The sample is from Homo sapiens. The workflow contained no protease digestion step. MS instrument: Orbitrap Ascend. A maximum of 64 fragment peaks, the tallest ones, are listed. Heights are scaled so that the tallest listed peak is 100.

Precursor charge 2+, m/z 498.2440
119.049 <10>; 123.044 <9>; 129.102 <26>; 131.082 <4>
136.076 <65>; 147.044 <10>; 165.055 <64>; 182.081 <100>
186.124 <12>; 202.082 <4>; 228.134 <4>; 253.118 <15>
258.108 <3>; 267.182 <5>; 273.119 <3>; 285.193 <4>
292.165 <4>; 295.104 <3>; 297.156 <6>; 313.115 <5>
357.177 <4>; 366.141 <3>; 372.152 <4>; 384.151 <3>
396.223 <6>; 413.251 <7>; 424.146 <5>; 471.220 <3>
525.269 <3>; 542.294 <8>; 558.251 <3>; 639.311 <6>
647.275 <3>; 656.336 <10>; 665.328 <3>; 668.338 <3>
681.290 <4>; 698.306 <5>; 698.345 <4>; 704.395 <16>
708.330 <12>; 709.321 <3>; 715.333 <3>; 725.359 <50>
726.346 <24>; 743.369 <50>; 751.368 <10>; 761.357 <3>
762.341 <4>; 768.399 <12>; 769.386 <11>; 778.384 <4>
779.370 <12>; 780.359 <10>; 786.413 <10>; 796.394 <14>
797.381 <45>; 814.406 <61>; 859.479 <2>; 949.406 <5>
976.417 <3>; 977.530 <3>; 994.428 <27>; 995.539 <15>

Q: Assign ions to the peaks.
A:
182.081,y1 +Y
253.118,y2 +A
186.124,b2 +GK
285.193,b3 +V
413.251,b4 +Q
542.294,b5 +E
656.336,b6 +N
743.369,b7 +S
814.406,b8 +A
267.182,b3-H2O
396.223,b4-NH3
525.269,b5-NH3
639.311,b6-NH3
725.359,b7-H2O
726.346,b7-NH3
796.394,b8-H2O
797.381,b8-NH3
786.413,a8
202.082,internal-NS
228.134,internal-VQ
258.108,internal-QE
273.119,internal-NSA
357.177,internal-VQE
372.152,internal-QEN
471.220,internal-VQEN
136.076,imm Y

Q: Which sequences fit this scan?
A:
1. GKVQENSAY (confident, 99%)

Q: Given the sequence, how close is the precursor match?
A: The mass error is +1.5 ppm, as the calculated m/z is 498.2433.

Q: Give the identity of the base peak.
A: m/z 182.081 is assigned as y1, that is, the last residue (Y), charge 1+.